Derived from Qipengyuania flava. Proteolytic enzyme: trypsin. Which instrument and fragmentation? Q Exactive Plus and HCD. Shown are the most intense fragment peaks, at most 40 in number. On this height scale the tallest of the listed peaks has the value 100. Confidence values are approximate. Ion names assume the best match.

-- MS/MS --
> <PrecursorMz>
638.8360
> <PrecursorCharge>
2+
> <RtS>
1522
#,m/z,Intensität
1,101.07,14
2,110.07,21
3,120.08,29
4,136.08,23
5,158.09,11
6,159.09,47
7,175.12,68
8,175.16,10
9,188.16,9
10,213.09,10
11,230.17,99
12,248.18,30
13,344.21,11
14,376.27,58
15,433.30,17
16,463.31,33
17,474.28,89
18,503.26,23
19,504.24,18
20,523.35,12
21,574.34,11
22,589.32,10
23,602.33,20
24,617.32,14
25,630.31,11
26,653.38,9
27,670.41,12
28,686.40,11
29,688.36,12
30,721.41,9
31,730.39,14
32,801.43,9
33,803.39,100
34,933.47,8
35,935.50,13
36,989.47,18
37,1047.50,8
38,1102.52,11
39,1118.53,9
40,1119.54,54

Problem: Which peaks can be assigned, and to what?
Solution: 175.12 (y1 +R), 474.28 (y3 +WI), 933.47 (y7), 344.21 (b1 +(+229.16)-N), 504.24 (b2 +C(+57.02)), 617.32 (b3 +L), 688.36 (b4 +A), 803.39 (b5 +D), 989.47 (b6 +W), 158.09 (y1-NH3), 159.09 (imm(W)), 230.17 (intact tag)

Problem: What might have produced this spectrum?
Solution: (+229.16)-NC(+57.02)LADWIR [secure]